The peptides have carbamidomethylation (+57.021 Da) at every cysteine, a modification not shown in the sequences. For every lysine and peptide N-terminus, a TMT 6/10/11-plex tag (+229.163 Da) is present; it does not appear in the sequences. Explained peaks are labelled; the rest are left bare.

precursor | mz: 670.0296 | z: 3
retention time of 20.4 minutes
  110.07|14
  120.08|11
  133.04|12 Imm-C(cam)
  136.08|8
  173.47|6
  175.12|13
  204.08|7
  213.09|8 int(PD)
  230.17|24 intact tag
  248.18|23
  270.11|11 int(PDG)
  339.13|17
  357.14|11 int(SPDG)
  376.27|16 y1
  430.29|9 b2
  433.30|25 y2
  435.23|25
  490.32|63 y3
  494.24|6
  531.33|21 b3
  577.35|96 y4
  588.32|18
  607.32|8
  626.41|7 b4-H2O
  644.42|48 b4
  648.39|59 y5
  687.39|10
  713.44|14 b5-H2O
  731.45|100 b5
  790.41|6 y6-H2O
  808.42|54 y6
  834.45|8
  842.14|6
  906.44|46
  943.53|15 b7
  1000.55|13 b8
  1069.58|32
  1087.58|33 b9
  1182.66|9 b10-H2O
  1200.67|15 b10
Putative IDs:
#1 TVTISPDGSLCASGGK (confidence 99%)
Formula: C79[13C]8H148N20[15N]2O29S
Mass error: -2.1 ppm
Explained intensity: 72%
Backbone bonds with an ion: 13 of 15
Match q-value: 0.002
Source protein: Putative guanine nucleotide-binding protein (CTHT_0047160, G0S9U0)
Position in protein: 197-212
Measured neutral mass: 2007.067 Da
Specificity: one end was not made by the enzyme

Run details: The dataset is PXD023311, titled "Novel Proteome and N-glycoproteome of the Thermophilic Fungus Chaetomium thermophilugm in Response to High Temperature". The biological material was derived from Thermochaetoides thermophila. Experimental condition: strain: CGMCC 3.17990; material: mycelium; medium: CCM medium; time: 3 days growth; temperature: 30, 50 and 55 °C mixed in one TMT set; fraction: 10. Proteolytic enzyme: trypsin. The spectra come from Q Exactive Plus, and fragmentation was by HCD.